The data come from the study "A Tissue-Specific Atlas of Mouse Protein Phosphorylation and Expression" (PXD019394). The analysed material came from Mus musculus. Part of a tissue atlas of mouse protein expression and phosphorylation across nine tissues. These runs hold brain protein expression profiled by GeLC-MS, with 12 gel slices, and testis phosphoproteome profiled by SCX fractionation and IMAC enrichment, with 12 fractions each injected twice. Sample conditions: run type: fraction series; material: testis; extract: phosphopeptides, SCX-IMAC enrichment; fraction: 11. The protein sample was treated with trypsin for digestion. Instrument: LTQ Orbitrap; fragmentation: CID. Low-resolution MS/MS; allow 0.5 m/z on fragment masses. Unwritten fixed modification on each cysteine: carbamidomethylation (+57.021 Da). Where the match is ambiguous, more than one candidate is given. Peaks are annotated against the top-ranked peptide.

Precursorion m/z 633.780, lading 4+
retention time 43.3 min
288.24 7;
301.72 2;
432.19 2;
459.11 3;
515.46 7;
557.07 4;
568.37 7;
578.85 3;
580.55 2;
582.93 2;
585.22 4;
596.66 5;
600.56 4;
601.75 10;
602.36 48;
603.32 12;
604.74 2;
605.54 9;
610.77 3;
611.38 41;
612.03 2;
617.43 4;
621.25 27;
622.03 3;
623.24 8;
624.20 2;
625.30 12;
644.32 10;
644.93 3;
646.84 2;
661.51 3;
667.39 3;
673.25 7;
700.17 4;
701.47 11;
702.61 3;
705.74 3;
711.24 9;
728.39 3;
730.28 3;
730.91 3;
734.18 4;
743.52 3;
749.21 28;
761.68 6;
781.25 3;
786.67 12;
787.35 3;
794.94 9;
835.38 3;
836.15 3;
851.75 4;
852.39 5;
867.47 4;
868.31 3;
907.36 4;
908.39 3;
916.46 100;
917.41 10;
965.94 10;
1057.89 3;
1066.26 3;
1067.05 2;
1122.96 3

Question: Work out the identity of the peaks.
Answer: 288.24 (y2 +LR), 515.46 (y4 +NI), 602.36 (y5 +S), 301.72 (y5^2), 701.47 (y6 +V), 730.28 (b11^2), 794.94 (b12^2 +E), 916.46 (b14^2 +NE), 611.38 (b14^3), 965.94 (b15^2 +V), 644.32 (b15^3), 1122.96 (b18^2 +SNI), 749.21 (b18^3), 867.47 (b14-98^2), 786.67 (b19^3 or b12-17^2), 603.32 (y5+i), 702.61 (y6+i)

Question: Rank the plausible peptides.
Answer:
1. LQRPKEES(+79.97)S(+79.97)EDENEVSNILR: 99%

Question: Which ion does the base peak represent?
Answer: It is b14^2 at m/z 916.46: the first 14 residues (LQRPKEESSEDENE), charge 2+.

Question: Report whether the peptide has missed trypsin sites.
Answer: Count: 1. Location: after K5.